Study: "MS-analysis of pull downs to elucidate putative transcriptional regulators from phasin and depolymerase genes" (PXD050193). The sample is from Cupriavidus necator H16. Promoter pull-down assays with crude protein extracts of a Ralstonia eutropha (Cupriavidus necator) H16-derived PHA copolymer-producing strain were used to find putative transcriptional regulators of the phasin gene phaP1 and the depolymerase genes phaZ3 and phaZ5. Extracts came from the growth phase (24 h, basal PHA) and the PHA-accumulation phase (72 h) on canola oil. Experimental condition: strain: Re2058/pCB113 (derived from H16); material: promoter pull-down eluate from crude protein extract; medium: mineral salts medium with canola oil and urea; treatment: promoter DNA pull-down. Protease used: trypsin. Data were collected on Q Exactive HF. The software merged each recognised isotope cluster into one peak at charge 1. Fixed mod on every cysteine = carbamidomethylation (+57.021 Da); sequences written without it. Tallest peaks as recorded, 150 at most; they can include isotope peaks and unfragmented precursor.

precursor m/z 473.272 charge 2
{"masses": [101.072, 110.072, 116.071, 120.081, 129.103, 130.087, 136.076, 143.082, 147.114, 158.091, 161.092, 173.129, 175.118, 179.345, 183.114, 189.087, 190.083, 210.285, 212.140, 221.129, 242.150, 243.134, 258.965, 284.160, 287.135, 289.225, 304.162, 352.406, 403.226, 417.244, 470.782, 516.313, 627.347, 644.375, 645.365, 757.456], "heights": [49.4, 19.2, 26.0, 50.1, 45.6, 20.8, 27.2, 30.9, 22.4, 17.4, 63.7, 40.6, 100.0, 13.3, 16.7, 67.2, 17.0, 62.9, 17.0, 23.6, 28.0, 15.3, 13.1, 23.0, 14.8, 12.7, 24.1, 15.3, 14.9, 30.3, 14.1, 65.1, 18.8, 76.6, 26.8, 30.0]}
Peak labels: 175.12 y1 +R | 304.16 y2 +E | 417.24 y3 +I | 516.31 y4 +V | 644.38 y5 +Q | 757.46 y6 +I | 189.09 b2 +TS | 158.09 y1-NH3 | 287.14 y2-NH3 | 627.35 y5-NH3 | 284.16 b3-H2O | 161.09 a2 | 242.15 int IQ | 243.13 int IE | 101.07 immonium Q
Likeliest peptide: TSIQVIER
Confidence in the match: near certain
Could also be: none found
Mods: none
Formula: C40H72N12O14
Monoisotopic mass: 944.5291 Da
Precursor neutral mass: 944.529 Da